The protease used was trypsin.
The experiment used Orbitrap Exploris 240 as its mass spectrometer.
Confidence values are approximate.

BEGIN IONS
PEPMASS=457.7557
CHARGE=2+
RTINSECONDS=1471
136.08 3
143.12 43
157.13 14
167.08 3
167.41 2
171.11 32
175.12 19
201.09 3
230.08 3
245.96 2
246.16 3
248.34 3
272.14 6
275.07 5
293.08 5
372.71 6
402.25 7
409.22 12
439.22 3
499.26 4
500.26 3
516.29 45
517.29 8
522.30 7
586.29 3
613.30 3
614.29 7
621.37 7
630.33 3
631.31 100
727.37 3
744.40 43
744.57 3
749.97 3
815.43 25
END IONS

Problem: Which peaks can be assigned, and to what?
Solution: 175.12 -> y1, 402.25 -> y3, 516.29 -> y4, 631.31 -> y5, 744.40 -> y6, 372.71 -> y6²⁺, 815.43 -> y7, 171.11 -> b2, 272.14 -> y2-NH3, 499.26 -> y4-NH3, 613.30 -> y5-H2O, 614.29 -> y5-NH3, 727.37 -> y6-NH3, 143.12 -> a2, 230.08 -> int S(fo)N

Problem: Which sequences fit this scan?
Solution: VAIS(fo)NLNR
How sure: high, 90%

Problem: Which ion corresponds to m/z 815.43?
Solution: The annotation at m/z 815.43 is y7, which stands for the last 7 residues (AISNLNR), charge 1+.

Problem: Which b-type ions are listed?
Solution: b2.

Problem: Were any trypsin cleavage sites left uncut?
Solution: There are none.